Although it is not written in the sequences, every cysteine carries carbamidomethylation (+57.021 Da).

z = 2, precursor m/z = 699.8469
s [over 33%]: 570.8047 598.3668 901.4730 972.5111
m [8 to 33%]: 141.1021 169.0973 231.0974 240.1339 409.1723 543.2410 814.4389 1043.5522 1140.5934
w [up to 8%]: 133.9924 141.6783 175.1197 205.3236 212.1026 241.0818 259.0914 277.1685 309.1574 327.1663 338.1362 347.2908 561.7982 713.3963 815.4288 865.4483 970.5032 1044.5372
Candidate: EEPAASTDPNIVR
How sure: very high
Mods: none; Calculated monoisotopic mass: 1397.6787 Da; Precursor error: +0.4 ppm; Intensity explained: 93%; Bond coverage: 8 of 12; From protein: Transcription initiation factor TFIID subunit 7-like (TAF7L, Q5H9L4); Protein positions: 194-206; Organism: Homo sapiens
Fragment annotation: 141.1021 [PA-28 internal], 169.0973 [PA internal], 175.1197 [y1], 212.1026 [PN internal], 231.0974 [a2], 240.1339 [PAA internal], 241.0818 [b2-18], 259.0914 [b2], 327.1663 [PAAS internal], 338.1362 [b3-18], 409.1723 [b4-18], 543.2410 [PAASTD internal], 561.7982 [y11-18^2], 570.8047 [y11^2], 598.3668 [y5], 713.3963 [y6], 814.4389 [y7], 901.4730 [y8], 972.5111 [y9], 1043.5522 [y10], 1140.5934 [y11]

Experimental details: The sample was taken from Homo sapiens. Fragmentation | HCD.